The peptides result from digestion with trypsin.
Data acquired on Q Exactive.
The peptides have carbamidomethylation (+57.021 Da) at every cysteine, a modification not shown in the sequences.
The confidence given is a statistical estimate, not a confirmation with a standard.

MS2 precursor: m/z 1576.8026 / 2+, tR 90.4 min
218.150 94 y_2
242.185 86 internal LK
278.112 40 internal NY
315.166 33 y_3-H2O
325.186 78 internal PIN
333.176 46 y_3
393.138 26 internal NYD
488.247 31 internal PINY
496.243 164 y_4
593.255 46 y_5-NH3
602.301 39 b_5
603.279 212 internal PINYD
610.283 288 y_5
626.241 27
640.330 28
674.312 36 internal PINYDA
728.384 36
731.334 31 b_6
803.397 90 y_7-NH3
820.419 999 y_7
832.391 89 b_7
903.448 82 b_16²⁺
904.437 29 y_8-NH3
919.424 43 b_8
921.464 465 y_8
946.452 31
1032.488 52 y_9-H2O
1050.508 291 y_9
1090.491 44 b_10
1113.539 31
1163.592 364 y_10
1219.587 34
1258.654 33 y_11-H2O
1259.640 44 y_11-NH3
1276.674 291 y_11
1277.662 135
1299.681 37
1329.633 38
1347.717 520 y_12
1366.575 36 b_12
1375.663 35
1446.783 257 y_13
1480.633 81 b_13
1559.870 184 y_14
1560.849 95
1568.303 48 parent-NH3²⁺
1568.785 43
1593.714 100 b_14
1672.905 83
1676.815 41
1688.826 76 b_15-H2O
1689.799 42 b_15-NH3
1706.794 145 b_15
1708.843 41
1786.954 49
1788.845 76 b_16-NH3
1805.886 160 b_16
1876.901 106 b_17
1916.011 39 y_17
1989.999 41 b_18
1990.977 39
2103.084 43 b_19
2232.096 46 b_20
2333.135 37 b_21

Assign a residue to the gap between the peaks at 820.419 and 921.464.
Between the peaks lies a gap of 101.045, matching threonine (T), for which the residue mass is 101.048.

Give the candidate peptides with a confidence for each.
AELKCETSGNFENLLVALLETPINYDAK
Probability: 99%
Other contenders: none close

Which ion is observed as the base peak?
The ion observed at m/z 820.419 is y_7. It represents the last 7 residues (PINYDAK), charge 1+.

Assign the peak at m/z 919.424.
The peak at m/z 919.424 is assigned to b_8, which represents the first 8 residues (AELKCETS), charge 1+.

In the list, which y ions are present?
y2, y3, y4, y5, y7, y8, y9, y10, y11, y12, y13, y14 and y17.

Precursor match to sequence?
Taking 1576.7946 as the calculated m/z, the error equals +5.0 ppm.